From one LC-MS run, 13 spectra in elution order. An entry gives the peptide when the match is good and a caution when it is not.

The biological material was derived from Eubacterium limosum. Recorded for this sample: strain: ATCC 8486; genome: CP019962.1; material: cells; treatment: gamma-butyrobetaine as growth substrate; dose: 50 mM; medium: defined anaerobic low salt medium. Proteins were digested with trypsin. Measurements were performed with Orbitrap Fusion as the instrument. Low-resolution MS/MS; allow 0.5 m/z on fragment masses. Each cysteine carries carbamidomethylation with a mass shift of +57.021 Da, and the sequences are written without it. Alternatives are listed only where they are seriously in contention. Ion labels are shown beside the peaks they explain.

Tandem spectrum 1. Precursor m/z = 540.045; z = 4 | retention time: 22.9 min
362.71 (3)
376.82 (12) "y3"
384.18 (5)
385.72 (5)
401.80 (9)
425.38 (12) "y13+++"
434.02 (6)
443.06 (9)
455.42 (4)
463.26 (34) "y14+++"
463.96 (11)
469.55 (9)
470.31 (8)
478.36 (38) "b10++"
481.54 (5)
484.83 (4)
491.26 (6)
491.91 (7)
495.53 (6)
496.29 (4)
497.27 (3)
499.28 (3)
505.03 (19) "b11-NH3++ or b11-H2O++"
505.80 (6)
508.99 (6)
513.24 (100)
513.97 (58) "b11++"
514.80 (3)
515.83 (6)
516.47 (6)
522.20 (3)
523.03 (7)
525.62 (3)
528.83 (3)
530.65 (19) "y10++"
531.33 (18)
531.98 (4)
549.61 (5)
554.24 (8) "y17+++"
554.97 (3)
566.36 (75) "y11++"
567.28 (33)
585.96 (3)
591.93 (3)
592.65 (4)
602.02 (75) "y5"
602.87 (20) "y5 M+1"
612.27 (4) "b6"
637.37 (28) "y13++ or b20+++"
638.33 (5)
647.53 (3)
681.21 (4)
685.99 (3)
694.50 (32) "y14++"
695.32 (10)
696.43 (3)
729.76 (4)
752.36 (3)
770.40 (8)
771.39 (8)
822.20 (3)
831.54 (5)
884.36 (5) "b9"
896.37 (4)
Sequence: KAAILN[Deamidated]SANAAAANTTAKPETK
Conf.: 95%
Molecular formula: C91H157N27O33 | Measured neutral mass: 2156.151 Da

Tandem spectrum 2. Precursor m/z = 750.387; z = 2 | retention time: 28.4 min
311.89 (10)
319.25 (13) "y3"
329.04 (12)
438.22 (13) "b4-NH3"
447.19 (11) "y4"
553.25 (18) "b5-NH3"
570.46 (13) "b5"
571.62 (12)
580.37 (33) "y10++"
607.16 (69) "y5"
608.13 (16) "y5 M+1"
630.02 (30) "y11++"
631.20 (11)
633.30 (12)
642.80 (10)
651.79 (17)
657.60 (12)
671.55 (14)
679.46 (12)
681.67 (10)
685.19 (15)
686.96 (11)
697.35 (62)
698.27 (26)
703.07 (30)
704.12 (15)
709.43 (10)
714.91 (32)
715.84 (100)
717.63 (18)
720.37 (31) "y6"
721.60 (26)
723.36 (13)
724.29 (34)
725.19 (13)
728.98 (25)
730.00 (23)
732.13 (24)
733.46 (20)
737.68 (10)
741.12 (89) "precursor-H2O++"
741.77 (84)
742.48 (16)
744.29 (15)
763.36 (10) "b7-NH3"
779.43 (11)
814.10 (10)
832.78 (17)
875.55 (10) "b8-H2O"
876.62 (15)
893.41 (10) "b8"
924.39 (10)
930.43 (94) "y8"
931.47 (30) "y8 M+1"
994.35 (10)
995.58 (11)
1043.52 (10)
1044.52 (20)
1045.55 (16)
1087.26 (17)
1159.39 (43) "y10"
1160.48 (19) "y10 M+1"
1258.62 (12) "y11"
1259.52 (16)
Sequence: QLVNN[Deamidated]PLICQSGR
Conf.: 75%
Close rivals: QLVN[Deamidated]NPLICQSGR (confidence 20%)
Same sequence; the site is what is uncertain.
Measured neutral mass: 1498.759 Da

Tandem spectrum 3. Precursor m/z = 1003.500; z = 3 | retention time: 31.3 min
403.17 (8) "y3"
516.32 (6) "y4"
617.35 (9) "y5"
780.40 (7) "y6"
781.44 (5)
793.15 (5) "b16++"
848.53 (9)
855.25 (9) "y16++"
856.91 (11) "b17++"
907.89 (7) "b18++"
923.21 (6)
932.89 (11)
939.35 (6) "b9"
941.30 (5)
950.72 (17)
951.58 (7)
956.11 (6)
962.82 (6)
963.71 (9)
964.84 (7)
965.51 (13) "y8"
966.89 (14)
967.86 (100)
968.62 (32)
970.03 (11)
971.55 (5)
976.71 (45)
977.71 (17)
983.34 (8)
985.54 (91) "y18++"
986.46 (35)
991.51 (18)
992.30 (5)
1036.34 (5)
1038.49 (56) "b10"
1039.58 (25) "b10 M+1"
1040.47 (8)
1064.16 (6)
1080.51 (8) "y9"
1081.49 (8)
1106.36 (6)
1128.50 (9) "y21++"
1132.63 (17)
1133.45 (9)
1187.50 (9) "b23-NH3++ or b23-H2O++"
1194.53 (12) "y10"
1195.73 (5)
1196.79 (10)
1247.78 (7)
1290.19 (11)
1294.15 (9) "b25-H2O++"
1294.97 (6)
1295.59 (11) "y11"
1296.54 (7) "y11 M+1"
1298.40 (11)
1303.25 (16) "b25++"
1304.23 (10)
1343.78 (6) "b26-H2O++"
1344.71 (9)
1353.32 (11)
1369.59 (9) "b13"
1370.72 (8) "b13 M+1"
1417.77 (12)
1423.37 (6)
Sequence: DTGRPILEGVPYAGGTQTNN[Deamidated]GQYTIVER with an M+1 precursor
Conf.: 85%
Close rivals: none of these (confidence 15%)
Molecular formula: C129H203N37O46 | Measured neutral mass: 3007.478 Da (M+1 peak)

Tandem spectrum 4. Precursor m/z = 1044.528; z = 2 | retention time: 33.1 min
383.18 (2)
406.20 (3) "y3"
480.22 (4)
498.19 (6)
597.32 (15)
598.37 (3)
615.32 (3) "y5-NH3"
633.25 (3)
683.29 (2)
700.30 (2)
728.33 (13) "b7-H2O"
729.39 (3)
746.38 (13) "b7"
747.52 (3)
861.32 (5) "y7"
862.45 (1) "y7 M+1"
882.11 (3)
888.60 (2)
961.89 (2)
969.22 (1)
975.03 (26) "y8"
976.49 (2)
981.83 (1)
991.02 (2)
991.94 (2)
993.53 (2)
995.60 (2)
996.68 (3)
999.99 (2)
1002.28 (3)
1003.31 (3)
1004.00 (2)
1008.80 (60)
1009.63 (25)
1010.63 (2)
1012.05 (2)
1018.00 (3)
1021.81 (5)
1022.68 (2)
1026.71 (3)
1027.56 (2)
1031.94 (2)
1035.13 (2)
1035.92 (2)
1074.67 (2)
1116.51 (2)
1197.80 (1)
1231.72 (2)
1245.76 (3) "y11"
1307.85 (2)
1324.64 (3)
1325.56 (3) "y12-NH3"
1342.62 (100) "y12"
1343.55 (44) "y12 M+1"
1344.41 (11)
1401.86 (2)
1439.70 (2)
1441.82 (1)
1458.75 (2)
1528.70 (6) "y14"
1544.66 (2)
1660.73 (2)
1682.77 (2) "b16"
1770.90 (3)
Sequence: ITDVMSVPGNVNNN[Deamidated]LLCVK
Conf.: 98%
Molecular formula: C88H150N24O30S2 | Measured neutral mass: 2087.041 Da

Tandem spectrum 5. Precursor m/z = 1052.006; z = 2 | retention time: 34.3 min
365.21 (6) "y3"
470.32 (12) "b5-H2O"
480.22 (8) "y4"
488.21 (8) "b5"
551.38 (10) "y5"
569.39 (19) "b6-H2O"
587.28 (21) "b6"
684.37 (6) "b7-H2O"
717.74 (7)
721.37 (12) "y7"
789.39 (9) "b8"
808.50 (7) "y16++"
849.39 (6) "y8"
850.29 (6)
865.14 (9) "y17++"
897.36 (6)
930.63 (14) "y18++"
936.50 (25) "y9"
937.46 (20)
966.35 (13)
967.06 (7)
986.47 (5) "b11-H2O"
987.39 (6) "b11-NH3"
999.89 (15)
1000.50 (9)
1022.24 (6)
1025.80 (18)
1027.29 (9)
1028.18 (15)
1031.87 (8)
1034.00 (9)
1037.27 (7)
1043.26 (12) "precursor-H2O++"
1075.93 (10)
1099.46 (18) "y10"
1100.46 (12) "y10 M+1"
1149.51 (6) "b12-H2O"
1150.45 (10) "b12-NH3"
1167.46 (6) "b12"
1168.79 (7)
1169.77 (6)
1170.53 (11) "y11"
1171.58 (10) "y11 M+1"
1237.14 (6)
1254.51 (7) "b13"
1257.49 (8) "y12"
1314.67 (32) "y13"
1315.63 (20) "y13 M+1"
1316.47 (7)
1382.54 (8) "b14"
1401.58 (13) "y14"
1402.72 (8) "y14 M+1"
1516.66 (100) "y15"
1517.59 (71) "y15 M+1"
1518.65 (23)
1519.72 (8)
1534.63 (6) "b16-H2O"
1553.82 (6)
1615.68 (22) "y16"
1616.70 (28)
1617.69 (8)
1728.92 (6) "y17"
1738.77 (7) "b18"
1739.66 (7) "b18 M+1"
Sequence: TAAMLVN[Deamidated]SGSAYSQGLADAFK
Conf.: 98%
Molecular formula: C91H143N23O32S | Measured neutral mass: 2101.997 Da

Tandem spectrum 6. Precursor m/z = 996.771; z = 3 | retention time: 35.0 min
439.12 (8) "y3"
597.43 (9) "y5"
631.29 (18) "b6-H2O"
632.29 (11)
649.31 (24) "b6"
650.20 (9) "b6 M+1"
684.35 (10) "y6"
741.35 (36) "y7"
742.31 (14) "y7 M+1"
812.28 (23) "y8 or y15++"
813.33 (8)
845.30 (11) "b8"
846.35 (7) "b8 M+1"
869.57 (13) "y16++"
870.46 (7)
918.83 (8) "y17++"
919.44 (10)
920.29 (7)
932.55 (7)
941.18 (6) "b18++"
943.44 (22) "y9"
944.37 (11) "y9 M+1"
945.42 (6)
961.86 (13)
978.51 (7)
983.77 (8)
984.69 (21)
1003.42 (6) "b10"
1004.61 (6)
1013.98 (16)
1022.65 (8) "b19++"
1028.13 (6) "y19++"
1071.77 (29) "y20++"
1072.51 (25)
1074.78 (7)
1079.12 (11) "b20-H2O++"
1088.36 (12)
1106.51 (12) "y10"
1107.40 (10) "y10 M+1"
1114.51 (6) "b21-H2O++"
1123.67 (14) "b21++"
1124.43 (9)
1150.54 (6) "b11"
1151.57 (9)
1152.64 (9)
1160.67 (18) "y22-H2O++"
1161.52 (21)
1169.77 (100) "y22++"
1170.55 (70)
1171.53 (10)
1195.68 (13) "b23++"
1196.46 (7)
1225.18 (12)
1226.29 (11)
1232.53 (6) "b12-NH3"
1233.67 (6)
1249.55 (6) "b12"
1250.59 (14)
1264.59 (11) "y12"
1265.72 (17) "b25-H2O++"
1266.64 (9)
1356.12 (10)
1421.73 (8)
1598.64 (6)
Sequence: FEGN[Deamidated]SIPVSAFVDNEDGTYMAGSSAYEK with an M+2 precursor
Conf.: 90%
Molecular formula: C130H188N30O49S | Measured neutral mass: 2987.291 Da (M+2 peak)

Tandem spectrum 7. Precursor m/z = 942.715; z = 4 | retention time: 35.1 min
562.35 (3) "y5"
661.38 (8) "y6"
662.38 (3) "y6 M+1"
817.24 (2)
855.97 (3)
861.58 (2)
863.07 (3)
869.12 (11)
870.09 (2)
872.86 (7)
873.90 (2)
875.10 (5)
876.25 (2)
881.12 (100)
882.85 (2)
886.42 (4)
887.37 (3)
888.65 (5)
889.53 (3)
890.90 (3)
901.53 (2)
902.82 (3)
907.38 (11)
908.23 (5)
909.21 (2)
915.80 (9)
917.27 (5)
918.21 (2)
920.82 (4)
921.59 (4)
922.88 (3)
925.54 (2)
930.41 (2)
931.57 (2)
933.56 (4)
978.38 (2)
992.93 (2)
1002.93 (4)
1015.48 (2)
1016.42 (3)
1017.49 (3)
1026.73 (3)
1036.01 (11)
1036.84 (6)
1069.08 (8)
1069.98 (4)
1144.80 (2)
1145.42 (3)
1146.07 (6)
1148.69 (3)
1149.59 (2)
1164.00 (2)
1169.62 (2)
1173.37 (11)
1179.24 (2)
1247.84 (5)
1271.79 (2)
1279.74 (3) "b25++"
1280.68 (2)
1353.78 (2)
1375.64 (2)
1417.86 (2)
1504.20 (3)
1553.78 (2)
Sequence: FLPLYGPLGPGAQSVAVDSSDKDENFEDGVVQTTGR with an M+2 precursor
Conf.: 65%
Close rivals: FLPLYGPLGPGAQSVAVDSSDKDEN[Deamidated]FEDGVVQTTGR with an M+1 precursor (confidence 10%); none of these (confidence 25%)
A deamidated peptide is hard to tell from a heavier isotope of the unmodified one.
Measured neutral mass: 3766.831 Da (M+2 peak)

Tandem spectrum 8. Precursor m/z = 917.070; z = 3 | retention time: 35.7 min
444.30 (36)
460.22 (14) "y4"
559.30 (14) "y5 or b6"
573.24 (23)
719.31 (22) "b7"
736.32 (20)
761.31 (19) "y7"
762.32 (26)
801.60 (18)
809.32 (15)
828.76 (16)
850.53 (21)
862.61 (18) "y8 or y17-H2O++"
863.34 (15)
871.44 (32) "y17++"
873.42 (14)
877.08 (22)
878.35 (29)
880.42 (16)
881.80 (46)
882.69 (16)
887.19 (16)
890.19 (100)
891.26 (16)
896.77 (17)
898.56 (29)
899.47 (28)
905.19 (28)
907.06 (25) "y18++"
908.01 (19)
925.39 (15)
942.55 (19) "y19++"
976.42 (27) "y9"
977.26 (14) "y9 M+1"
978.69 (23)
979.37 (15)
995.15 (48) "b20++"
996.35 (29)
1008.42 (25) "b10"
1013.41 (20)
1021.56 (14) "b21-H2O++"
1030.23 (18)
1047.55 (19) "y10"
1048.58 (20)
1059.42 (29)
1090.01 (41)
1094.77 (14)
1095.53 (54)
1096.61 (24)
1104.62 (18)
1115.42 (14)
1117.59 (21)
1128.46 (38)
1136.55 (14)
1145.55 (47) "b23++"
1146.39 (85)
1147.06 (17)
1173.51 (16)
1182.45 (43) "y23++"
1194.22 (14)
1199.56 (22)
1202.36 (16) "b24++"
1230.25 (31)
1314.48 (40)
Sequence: LSDAN[Deamidated]GCFAAGDSACGFANTAMVLAEK
Conf.: 80%
Close rivals: none of these (confidence 20%)
Measured neutral mass: 2748.188 Da

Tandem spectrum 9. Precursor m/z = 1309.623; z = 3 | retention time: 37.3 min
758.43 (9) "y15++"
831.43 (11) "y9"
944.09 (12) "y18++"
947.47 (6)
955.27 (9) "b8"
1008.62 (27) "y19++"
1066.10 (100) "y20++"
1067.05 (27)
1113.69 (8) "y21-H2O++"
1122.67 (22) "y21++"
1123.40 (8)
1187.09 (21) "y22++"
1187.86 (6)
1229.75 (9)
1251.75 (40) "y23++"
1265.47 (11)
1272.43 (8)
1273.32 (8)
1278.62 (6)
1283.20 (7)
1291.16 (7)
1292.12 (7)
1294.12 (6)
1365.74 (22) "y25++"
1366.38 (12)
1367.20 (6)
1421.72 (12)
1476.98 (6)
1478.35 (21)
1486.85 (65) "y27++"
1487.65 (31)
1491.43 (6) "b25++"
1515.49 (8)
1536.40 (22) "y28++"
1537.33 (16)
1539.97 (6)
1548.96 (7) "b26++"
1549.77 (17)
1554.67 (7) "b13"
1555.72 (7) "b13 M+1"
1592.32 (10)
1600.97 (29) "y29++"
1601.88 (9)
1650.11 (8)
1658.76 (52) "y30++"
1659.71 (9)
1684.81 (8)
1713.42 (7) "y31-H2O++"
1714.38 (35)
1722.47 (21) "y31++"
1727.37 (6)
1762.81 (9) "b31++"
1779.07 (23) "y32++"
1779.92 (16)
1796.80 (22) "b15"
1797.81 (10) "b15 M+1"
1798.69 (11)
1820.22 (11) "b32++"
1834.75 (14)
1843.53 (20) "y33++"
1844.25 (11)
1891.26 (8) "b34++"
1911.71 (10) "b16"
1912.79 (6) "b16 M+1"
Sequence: IQEIQDEVNQDIEELN[Deamidated]EELEALQKEDGEAVADAAK
Conf.: 95%
Molecular formula: C164H264N42O69 | Measured neutral mass: 3925.847 Da

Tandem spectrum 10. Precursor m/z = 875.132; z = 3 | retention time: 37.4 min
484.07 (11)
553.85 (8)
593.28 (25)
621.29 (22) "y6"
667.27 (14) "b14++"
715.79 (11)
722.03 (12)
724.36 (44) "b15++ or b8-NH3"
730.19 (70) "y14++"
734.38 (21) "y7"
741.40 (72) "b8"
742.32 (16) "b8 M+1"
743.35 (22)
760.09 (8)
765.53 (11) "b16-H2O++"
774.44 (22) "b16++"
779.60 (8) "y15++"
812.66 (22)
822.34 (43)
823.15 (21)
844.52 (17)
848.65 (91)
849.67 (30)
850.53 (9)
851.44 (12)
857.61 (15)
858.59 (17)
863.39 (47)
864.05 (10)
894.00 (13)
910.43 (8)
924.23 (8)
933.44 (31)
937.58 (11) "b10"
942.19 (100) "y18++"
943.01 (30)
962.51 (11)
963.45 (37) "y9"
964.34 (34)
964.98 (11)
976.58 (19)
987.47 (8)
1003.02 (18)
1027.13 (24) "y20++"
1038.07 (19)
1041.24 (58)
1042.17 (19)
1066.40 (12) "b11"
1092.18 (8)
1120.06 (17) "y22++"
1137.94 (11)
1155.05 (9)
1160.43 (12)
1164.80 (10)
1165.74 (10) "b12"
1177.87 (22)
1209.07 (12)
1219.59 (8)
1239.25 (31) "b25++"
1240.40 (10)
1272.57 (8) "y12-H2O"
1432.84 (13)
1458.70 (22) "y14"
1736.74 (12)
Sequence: QSAVNAGIPVEVPALTLN[Deamidated]NLCGSGLK
Conf.: 50%
Close rivals: QSAVNAGIPVEVPALTLNN[Deamidated]LCGSGLK (confidence 40%)
Same sequence; the site is what is uncertain.
Measured neutral mass: 2622.374 Da

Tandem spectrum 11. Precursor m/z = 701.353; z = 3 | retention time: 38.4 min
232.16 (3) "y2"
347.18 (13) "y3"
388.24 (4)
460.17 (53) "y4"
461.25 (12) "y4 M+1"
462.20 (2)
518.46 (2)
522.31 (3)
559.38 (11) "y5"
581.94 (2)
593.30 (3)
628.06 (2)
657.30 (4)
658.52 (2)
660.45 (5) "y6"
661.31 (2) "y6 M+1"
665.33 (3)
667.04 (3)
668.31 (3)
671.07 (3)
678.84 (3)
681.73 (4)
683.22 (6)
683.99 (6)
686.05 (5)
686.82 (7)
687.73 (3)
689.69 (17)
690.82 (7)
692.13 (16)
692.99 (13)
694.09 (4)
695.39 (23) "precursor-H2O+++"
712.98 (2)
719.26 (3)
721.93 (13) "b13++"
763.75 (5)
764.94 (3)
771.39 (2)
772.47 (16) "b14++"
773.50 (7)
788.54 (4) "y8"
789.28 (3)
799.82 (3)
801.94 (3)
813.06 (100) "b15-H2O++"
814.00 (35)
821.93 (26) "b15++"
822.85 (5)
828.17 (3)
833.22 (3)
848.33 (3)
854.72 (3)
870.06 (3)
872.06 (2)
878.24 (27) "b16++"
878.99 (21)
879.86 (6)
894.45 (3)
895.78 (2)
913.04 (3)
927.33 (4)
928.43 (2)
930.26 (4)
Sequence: VPNIDQFIEEEGATVLN[Deamidated]GR
Conf.: 98%
Molecular formula: C91H144N24O33 | Measured neutral mass: 2101.037 Da

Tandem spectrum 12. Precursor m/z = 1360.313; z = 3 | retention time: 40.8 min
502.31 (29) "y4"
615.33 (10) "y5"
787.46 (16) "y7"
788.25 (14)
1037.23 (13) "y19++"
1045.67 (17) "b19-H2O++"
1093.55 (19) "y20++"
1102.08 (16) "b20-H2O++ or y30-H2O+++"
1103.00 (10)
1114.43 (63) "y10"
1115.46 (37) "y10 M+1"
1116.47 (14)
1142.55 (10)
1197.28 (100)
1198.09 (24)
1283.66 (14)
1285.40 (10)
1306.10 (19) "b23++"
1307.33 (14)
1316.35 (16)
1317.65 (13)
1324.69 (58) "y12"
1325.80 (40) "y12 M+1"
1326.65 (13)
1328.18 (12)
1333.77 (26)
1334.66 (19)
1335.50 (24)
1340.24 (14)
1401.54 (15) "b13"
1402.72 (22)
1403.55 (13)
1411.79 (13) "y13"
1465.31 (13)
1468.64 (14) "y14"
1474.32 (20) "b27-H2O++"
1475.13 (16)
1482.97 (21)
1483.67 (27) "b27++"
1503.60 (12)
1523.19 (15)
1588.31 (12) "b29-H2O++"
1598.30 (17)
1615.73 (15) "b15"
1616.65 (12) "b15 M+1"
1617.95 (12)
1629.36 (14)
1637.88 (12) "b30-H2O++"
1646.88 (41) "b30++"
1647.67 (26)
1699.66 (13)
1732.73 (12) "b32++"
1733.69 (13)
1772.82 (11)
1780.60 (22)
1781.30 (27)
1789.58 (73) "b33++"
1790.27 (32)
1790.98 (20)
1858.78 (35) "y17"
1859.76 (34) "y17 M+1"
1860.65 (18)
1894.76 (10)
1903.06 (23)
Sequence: N[Deamidated]GQLACIVDKETATIDYLTICDDGSPLPMVGDLPEKE
Conf.: 55%
Close rivals: none of these (confidence 45%)
Measured neutral mass: 4077.917 Da

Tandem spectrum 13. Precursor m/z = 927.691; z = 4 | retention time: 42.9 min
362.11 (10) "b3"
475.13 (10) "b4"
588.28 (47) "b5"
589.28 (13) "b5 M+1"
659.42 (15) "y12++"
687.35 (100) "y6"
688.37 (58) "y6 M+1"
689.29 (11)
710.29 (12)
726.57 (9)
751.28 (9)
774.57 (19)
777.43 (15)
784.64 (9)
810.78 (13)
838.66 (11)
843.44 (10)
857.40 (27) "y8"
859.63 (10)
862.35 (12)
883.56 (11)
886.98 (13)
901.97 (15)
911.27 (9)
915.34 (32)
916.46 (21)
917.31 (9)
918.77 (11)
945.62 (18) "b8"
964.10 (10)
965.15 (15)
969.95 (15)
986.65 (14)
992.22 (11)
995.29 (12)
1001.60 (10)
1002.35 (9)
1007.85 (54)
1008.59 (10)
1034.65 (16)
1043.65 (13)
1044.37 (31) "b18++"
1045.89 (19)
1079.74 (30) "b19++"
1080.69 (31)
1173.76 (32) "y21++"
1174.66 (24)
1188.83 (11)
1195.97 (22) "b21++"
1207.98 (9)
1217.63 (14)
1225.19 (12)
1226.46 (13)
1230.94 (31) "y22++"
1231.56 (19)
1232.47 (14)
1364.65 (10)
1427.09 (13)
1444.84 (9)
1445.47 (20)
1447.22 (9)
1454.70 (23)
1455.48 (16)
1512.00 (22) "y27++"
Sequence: M[Oxidation]DVLLPLFDDADPTWELVAMTCDNAGIPNTVEK with an M+1 precursor
Conf.: 90%
Molecular formula: C162H252N38O55S3 | Measured neutral mass: 3706.735 Da (M+1 peak)